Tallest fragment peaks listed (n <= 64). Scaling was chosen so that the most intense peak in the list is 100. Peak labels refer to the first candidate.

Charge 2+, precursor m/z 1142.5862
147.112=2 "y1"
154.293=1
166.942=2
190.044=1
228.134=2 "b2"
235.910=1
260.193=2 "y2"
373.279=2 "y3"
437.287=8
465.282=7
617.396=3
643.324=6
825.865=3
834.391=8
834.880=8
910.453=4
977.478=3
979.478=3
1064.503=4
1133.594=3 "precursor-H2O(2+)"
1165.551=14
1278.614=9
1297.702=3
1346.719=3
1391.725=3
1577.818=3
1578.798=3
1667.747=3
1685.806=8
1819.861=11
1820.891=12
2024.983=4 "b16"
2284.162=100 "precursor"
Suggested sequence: NLEVEHRDLEDRYNQLLK
Match probability: 60%
Competing matches: none close
Measured neutral mass: 2283.158 Da

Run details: The analysed material came from Homo sapiens. The study develops a BioID proximity-labelling design for endogenous p53 in which a T2A-BirA* module is knocked into the TP53 locus and a base editor converts T2A cleavage into a p53-BirA* fusion, giving isogenic control and bait populations. Endogenous-design samples are compared with forced overexpression of p53-BirA* and parental controls by label-free quantification after doxorubicin treatment, in biological triplicate. The proteins had been digested by trypsin. Spectrometer: Q Exactive. These are deconvoluted peaks, so an ion of higher charge, the precursor included, can appear at its 1+ m/z.